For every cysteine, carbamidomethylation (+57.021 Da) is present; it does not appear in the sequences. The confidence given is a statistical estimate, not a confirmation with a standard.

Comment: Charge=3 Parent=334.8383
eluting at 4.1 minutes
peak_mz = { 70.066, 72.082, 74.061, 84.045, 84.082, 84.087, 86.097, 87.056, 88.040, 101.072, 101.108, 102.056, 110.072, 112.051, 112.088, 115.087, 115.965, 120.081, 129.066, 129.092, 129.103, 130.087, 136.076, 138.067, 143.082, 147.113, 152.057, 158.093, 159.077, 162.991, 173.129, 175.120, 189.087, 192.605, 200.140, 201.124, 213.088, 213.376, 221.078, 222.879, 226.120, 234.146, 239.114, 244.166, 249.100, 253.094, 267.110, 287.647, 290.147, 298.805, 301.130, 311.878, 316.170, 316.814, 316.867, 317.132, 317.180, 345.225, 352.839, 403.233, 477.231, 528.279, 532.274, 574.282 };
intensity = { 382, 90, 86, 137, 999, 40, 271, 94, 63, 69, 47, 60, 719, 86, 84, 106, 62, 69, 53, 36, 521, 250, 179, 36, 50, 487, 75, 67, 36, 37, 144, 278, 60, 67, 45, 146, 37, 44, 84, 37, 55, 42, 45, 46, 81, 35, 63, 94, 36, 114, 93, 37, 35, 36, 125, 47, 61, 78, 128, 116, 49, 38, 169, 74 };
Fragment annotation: 147.113 is y1+ +K, 74.061 is y1++, 477.231 is y4+ +DTN, 239.114 is y4++, 574.282 is y5+ +P, 287.647 is y5++, 129.103 is y1-H2O+, 130.087 is y1-NH3+, 101.108 is a1+, 70.066 is immonium P, 84.082 is immonium K-NH3, 87.056 is immonium N, 88.040 is immonium D, 110.072 is immonium H, 136.076 is immonium Y
Best candidate: KYHPDTNK
Confidence in the match: 0.90
PTMs: none
Intensity explained: 52%
Protein match: DnaJ homolog subfamily A member 3, mitochondrial (DNAJA3, Q96EY1)
Organism: Homo sapiens
Residues whose order the peaks leave open: K1-H3, D5-N7

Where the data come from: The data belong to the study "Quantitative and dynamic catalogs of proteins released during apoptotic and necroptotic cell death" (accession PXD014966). This sample is of Homo sapiens origin. Recorded for this sample: treatment: vehicle (DMSO); time: 7 h; method: label-free. Enzymatic digestion was performed using trypsin. The spectra were recorded with HCD fragmentation.